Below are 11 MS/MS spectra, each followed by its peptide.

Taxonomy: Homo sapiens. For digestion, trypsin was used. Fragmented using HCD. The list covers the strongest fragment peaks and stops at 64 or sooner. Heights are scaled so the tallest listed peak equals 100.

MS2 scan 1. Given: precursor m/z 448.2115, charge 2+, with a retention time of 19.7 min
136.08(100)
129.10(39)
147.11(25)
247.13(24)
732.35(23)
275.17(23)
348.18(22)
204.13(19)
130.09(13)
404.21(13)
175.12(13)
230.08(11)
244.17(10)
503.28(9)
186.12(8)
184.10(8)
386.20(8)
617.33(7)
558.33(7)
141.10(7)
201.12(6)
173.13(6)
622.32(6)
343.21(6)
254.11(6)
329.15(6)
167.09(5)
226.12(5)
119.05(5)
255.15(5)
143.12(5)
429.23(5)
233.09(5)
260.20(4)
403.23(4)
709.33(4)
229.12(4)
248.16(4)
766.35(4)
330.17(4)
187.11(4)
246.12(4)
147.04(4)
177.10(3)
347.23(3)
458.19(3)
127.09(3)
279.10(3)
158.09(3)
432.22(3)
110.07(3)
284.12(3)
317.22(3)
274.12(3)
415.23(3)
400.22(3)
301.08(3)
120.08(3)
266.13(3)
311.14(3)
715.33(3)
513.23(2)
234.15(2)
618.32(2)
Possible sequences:
* YN[Deamidated]NVEAGK 0.99
Share of listed intensity explained: 58%; Bond coverage: 7 of 7; Species: Homo sapiens
Assigned peaks: y1 (147.11), y2 (204.13), y3 (275.17), y4 (404.21), y5 (503.28), y6 (617.33), y7 (732.35), b2 (279.10), y1-18 (129.10), y1-17 (130.09), y2-18 (186.12), y2-17 (187.11), y4-18 (386.20), y7-17 (715.33), int(VE-28) (201.12), int(VE) (229.12), int(N[Deamidated]N) (230.08), int(N[Deamidated]NV) (329.15), int(N[Deamidated]NVE) (458.19), imm Y (136.08)

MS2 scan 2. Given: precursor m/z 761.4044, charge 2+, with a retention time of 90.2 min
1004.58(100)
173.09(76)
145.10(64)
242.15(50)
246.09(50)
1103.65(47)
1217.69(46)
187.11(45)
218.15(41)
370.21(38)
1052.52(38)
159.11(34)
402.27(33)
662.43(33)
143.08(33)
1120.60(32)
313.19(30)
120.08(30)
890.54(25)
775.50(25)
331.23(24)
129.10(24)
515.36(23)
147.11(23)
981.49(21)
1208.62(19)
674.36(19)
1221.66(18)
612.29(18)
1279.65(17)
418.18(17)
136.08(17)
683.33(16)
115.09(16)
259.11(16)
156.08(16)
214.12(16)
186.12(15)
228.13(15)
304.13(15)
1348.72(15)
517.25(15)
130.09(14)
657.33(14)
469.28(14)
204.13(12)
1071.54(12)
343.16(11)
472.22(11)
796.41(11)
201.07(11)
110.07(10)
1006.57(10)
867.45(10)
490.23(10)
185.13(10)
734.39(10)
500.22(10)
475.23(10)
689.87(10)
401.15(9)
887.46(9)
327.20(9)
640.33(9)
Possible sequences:
* TAMNVNDLFLAIAK picked at isotope +1 0.90
Share of listed intensity explained: 54%; Bond coverage: 12 of 13; Species: Homo sapiens
Assigned peaks: y1 (147.11), y2 (218.15), y3 (331.23), y4 (402.27), y5 (515.36), y6 (662.43), y7 (775.50), y8 (890.54), y9 (1004.58), y10 (1103.65), y11 (1217.69), b2 (173.09), b3 (304.13), b4 (418.18), b5 (517.25), y1-18 (129.10), y1-17 (130.09), b4-17 (401.15), b5-17 (500.22), a2 (145.10), int(LA) (185.13), int(NV-28) (186.12), int(NV) (214.12), int(MN) (246.09), int(NDL) (343.16), int(NDLF) (490.23), imm F (120.08)

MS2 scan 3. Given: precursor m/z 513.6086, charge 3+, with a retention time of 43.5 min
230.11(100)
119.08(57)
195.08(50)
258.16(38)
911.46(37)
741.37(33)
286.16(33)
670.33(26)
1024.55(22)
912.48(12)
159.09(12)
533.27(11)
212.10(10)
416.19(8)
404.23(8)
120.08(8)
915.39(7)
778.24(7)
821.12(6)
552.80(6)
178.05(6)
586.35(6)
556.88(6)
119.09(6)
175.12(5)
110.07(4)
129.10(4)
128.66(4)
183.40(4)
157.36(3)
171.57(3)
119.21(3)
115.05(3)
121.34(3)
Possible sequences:
* TQWVIGLAHEAASR 0.99
Share of listed intensity explained: 63%; Bond coverage: 9 of 13; Species: Homo sapiens
Assigned peaks: y1 (175.12), y4 (404.23), y5 (533.27), y6 (670.33), y7 (741.37), y9 (911.46), y10 (1024.55), b2 (230.11), b3 (416.19), b2-18 (212.10), int(WV-28) (258.16), int(WV) (286.16), imm H (110.07), imm W (159.09)

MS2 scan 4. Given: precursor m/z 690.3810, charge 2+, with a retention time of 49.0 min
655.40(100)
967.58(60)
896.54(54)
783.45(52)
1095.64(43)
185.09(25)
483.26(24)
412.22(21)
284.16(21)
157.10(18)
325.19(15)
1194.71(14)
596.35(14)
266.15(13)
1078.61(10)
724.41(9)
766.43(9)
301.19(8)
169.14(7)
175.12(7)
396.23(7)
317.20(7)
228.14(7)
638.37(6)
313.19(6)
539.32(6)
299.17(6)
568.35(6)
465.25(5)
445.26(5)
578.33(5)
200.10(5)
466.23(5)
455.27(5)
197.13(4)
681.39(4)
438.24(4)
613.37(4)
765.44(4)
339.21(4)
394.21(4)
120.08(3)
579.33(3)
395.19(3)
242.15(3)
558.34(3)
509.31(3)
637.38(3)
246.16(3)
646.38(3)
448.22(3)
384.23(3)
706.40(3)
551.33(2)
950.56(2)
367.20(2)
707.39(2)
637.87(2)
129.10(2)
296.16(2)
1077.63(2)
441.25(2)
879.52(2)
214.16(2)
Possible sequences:
* SPVQALQPLQAAR picked at isotope +1 0.90
Share of listed intensity explained: 93%; Bond coverage: 12 of 12; Species: Homo sapiens
Assigned peaks: y1 (175.12), y2 (246.16), y3 (317.20), y4 (445.26), y5 (558.34), y6 (655.40), y7 (783.45), y8 (896.54), y9 (967.58), y10 (1095.64), y11 (1194.71), y12^2+ (646.38), b2 (185.09), b3 (284.16), b4 (412.22), b5 (483.26), b6 (596.35), b7 (724.41), y6-17 (638.37), y7-17 (766.43), y8-17 (879.52), y9-17 (950.56), y10-17 (1078.61), y12-17^2+ (637.87), b3-18 (266.15), b4-18 (394.21), b4-17 (395.19), b5-18 (465.25), b5-17 (466.23), b6-18 (578.33), b7-18 (706.40), a2 (157.10), a4 (384.23), a5 (455.27), a6 (568.35), parent-17^2+ (681.39), int(PV-28) (169.14), int(PV) (197.13), int(QA) (200.10), int(LQ-28) (214.16), int(VQ) (228.14), int(LQ) (242.15), int(VQA) (299.17), int(QAL) (313.19), int(PVQ) (325.19), int(LQP) (339.21), int(PVQA) (396.23), int(QALQ) (441.25), int(PVQAL) (509.31)

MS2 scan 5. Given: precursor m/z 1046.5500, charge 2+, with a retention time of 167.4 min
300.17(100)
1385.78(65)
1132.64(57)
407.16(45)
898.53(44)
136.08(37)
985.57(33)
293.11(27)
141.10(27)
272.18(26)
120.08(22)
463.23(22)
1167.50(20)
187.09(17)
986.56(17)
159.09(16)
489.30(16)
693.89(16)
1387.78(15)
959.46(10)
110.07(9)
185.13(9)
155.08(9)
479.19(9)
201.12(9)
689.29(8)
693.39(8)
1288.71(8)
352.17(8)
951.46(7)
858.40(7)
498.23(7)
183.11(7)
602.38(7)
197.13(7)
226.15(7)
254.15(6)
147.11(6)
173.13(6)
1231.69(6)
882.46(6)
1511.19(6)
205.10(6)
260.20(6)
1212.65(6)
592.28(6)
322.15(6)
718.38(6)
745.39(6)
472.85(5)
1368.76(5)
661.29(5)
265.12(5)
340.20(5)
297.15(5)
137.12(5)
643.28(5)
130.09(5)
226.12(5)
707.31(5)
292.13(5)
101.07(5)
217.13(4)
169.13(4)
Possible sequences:
* LWYENPGVFSPAQLTQIK picked at isotope +1 0.85
* something unlisted 0.15
Share of listed intensity explained: 71%; Bond coverage: 13 of 17; Species: Homo sapiens
Assigned peaks: y1 (147.11), y2 (260.20), y4 (489.30), y5 (602.38), y8 (898.53), y9 (985.57), y10 (1132.64), y11 (1231.69), y12 (1288.71), y13 (1385.78), y13^2+ (693.39), b2 (300.17), b3 (463.23), b4 (592.28), b8 (959.46), y1-17 (130.09), y13-17 (1368.76), b5-17 (689.29), a2 (272.18), int(PG) (155.08), int(PGV) (254.15), int(YE-28) (265.12), int(YE) (293.11), int(PAQ) (297.15), int(YEN) (407.16), int(WYE) (479.19), imm Q (101.07), imm F (120.08), imm Y (136.08), imm W (159.09), y13^2+ isotope (693.89)

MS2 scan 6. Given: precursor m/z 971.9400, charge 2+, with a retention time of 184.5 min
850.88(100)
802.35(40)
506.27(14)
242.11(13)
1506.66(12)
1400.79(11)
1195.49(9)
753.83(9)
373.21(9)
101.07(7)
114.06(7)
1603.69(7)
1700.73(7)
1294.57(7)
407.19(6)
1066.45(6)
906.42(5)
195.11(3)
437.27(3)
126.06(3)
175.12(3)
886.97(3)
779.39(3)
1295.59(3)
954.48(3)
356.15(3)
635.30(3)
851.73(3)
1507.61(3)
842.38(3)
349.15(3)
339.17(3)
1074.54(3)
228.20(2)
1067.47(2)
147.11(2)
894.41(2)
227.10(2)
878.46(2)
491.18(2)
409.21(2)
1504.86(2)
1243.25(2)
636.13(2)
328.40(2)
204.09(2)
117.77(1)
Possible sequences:
* [Carbamyl]-AQPPPDVEGDDC[Carbamidomethyl]LPAYR 0.99
Share of listed intensity explained: 71%; Bond coverage: 11 of 16; Species: Homo sapiens
Assigned peaks: y1 (175.12), y3 (409.21), y4 (506.27), y6 (779.39), y7 (894.41), y9 (1066.45), y10 (1195.49), y11 (1294.57), y13 (1506.66), y13^2+ (753.83), y14 (1603.69), y14^2+ (802.35), y15 (1700.73), y15^2+ (850.88), y15-17^2+ (842.38), int(PP) (195.11), int(PPPD) (407.19), int(PPPDVE) (635.30), imm Q (101.07)

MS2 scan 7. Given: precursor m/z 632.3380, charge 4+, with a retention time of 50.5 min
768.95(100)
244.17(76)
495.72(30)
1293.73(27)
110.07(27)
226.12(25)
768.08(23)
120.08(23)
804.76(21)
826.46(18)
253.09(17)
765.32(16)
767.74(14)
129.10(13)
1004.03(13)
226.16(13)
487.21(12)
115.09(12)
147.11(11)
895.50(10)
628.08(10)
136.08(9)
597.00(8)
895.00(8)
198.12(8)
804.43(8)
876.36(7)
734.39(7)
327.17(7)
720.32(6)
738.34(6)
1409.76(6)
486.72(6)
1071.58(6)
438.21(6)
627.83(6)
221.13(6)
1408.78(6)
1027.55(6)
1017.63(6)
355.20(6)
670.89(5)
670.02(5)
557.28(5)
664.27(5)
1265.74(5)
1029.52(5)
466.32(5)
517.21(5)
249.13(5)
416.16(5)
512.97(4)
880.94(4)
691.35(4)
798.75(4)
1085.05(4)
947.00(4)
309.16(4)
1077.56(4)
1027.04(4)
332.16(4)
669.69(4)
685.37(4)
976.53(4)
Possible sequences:
* PQTFTYHDPVLRPGILGNFEPK 0.99
Share of listed intensity explained: 79%; Bond coverage: 15 of 21; Species: Homo sapiens
Assigned peaks: y1 (147.11), y2 (244.17), y6 (691.35), y7 (804.43), y10 (1071.58), y12^2+ (670.89), y14^2+ (768.95), y14^3+ (512.97), y15^2+ (826.46), y16^2+ (895.00), y16^3+ (597.00), y17^2+ (976.53), y18^2+ (1027.04), y20^3+ (767.74), b2 (226.12), b3 (327.17), b6 (738.34), b7^2+ (438.21), b8^2+ (495.72), b18^2+ (1004.03), b18^3+ (669.69), b19^2+ (1077.56), y1-18 (129.10), y2-18 (226.16), y3-18 (355.20), b3-18 (309.16), b5-18 (557.28), b8-18^2+ (486.72), b8-17^2+ (487.21), a2 (198.12), parent-18^4+ (627.83), parent-17^4+ (628.08), int(TF-28) (221.13), int(TF) (249.13), int(HD) (253.09), int(YHD) (416.16), int(PVLR) (466.32), int(TYHD) (517.21), imm H (110.07), imm F (120.08), imm Y (136.08), b18^3+ isotope (670.02), y20^3+ isotope (768.08), y16^2+ isotope (895.50), y18^2+ isotope (1027.55)

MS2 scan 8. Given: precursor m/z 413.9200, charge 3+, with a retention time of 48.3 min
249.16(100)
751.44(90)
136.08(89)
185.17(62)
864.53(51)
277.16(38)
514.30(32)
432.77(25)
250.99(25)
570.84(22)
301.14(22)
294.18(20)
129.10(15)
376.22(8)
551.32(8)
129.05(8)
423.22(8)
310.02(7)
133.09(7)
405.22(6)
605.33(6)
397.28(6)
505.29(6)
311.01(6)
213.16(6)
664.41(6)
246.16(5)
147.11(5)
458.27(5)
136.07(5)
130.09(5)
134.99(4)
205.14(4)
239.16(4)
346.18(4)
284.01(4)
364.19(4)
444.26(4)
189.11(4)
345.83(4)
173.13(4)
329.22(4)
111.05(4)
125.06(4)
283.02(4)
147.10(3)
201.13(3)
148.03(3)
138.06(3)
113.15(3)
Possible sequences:
* VLYLSLKEFK 0.99
Share of listed intensity explained: 68%; Bond coverage: 9 of 9; Species: Homo sapiens
Assigned peaks: y1 (147.11), y2 (294.18), y3 (423.22), y4 (551.32), y5 (664.41), y6 (751.44), y7 (864.53), y7^2+ (432.77), y8^2+ (514.30), y9^2+ (570.84), b2 (213.16), b3 (376.22), y1-18 (129.10), y1-17 (130.09), y2-17 (277.16), y3-18 (405.22), y8-18^2+ (505.29), a2 (185.17), int(LS-28) (173.13), int(LS) (201.13), int(SLK) (329.22), int(YLS-18) (346.18), int(YLS) (364.19), int(SLKE) (458.27), imm Y (136.08)

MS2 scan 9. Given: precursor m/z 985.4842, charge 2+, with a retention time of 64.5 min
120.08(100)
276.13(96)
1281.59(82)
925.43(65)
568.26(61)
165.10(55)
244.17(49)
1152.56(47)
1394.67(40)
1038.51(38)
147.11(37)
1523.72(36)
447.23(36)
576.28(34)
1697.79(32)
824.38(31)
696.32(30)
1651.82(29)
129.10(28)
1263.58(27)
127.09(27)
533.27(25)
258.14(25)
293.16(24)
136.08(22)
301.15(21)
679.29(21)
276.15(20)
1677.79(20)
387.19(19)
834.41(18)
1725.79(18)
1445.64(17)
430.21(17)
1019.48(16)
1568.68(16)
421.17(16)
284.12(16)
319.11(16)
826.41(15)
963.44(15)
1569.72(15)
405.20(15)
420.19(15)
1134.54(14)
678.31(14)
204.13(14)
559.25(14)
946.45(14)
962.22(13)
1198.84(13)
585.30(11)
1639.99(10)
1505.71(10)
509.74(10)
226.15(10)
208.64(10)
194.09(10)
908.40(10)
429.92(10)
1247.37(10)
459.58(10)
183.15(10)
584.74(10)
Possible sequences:
* [Carbamyl]-FQKEIENLTQQYEEK 0.98
Share of listed intensity explained: 61%; Bond coverage: 13 of 14; Species: Homo sapiens
Assigned peaks: y1 (147.11), y2 (276.15), y3 (405.20), y4 (568.26), y5 (696.32), y6 (824.38), y7 (925.43), y8 (1038.51), y9 (1152.56), y10 (1281.59), y11 (1394.67), y12 (1523.72), y13 (1651.82), y13^2+ (826.41), b3 (447.23), b4 (576.28), y1-18 (129.10), y2-18 (258.14), y3-18 (387.19), y5-18 (678.31), y5-17 (679.29), y7-17 (908.40), y9-18 (1134.54), y10-18 (1263.58), y12-18 (1505.71), b3-17 (430.21), b4-17 (559.25), b13-17 (1677.79), int(QQY) (420.19), int(QYE) (421.17), imm F (120.08), imm Y (136.08)

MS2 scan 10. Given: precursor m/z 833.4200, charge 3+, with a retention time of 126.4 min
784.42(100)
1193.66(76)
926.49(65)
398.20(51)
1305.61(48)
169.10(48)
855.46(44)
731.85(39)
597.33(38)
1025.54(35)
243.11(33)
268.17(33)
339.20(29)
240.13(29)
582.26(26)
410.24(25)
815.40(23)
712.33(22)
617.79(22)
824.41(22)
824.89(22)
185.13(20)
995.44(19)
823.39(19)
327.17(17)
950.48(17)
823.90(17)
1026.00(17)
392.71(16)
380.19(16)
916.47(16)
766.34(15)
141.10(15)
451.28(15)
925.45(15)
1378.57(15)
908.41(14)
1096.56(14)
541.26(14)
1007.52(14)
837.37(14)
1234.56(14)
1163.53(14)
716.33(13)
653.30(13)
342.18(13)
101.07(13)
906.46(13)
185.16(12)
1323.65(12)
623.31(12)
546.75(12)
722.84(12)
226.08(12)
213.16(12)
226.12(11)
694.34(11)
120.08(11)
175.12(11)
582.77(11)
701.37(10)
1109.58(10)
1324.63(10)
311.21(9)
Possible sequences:
* PSAAAPQAEN[Deamidated]GPAAAPAVAAPAATEAPK 0.90
Share of listed intensity explained: 50%; Bond coverage: 12 of 27; Species: Homo sapiens
Assigned peaks: y8 (784.42), y8^2+ (392.71), y9 (855.46), y10 (926.49), y13 (1193.66), y13^2+ (597.33), b4 (327.17), b5 (398.20), b7 (623.31), b8 (694.34), b9 (823.39), b11 (995.44), b13 (1163.53), b14 (1234.56), b15 (1305.61), b5-18 (380.19), int(GPA) (226.12), int(AAP) (240.13), int(PAV) (268.17), int(APAV) (339.20), int(PAVAA) (410.24), int(PAATEA) (541.26), imm Q (101.07)

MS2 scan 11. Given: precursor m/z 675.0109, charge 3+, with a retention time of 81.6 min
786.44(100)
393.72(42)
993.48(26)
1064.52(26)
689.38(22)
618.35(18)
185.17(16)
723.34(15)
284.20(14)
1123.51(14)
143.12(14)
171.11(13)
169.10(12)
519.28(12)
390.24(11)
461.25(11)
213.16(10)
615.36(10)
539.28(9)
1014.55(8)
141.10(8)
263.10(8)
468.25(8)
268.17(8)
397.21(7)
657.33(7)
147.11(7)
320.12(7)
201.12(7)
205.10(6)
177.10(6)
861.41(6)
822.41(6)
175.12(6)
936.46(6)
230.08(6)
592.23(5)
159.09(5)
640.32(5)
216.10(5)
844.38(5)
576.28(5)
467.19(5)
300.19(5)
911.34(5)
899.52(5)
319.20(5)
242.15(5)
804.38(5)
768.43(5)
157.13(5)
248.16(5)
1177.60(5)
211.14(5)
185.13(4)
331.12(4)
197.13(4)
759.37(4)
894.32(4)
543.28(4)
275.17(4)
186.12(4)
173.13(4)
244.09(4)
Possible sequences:
* LVSQDNFGFDLPAVEAATK picked at isotope +1 0.90
Share of listed intensity explained: 70%; Bond coverage: 16 of 18; Species: Homo sapiens
Assigned peaks: y1 (147.11), y2 (248.16), y3 (319.20), y4 (390.24), y5 (519.28), y6 (618.35), y7 (689.38), y8 (786.44), y8^2+ (393.72), y9 (899.52), y10 (1014.55), b2 (213.16), b3 (300.19), b5 (543.28), b6 (657.33), b7 (804.38), b8 (861.41), b10 (1123.51), y8-18 (768.43), b8-17 (844.38), a2 (185.17), int(PA-28) (141.10), int(AV-28) (143.12), int(PA) (169.10), int(AV) (171.11), int(FG-28) (177.10), int(FG) (205.10), int(LP) (211.14), int(SQ) (216.10), int(DN) (230.08), int(QD) (244.09), int(FD) (263.10), int(PAV) (268.17), int(GFD) (320.12), int(SQD) (331.12), int(DLPA) (397.21), int(FGFD) (467.19), int(PAVEA) (468.25), int(PAVEAA) (539.28)